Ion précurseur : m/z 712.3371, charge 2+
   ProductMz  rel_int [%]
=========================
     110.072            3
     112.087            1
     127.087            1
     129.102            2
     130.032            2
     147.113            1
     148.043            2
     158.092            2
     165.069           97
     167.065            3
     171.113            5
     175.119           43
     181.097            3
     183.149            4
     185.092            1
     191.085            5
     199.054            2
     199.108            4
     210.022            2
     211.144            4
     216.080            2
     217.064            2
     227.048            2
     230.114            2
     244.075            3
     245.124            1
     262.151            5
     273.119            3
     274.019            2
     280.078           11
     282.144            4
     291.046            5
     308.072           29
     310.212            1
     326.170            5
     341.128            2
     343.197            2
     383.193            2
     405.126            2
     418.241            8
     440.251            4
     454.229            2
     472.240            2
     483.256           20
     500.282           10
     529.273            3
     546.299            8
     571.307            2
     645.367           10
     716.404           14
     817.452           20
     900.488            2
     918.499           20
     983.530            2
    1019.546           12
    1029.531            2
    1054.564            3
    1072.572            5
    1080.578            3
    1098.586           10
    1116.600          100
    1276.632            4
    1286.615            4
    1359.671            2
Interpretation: M(ox)C(cam)PTTTAVQGVSR (confident)
Monoisotopic mass: 1422.6595 Da
Explained intensity: 60%
Backbone bonds with an ion: 11 of 12
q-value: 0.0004
Precursor neutral mass: 1422.660 Da
Stretches of unproven order: G10-V11
Assigned peaks: 112.087 imm. R-NH3, 158.092 y1-NH3, 171.113 internal-AV, 175.119 y1, 181.097 internal-PT-H2O, 199.108 internal-PT, 244.075 b2-CH4SO, 245.124 y2-NH3, 262.151 y2, 280.078 a2, 308.072 b2, 341.128 b3-CH4SO, 405.126 b3, 418.241 y4, 472.240 internal-PTTTA, 529.273 y5-NH3, 546.299 y5, 571.307 internal-PTTTAV, 645.367 y6, 716.404 y7, 817.452 y8, 900.488 y9-H2O, 918.499 y9, 1019.546 y10, 1098.586 y11-H2O, 1116.600 y11, 1276.632 y12

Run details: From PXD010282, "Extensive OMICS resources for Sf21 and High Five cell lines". Organisms in this study: Spodoptera frugiperda and Trichoplusia ni. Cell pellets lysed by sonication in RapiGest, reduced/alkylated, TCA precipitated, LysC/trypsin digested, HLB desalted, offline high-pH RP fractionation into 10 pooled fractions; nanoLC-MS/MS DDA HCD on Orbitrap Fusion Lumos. The sample: strain: Sf21; material: cells; extract: tryptic peptides, high pH reversed-phase prefractionated; method: MaxQuant Andromeda peak list, HCD FTMS. Protease: trypsin. Multiply charged fragments may be listed at their singly charged m/z, since the data were charge-deconvoluted.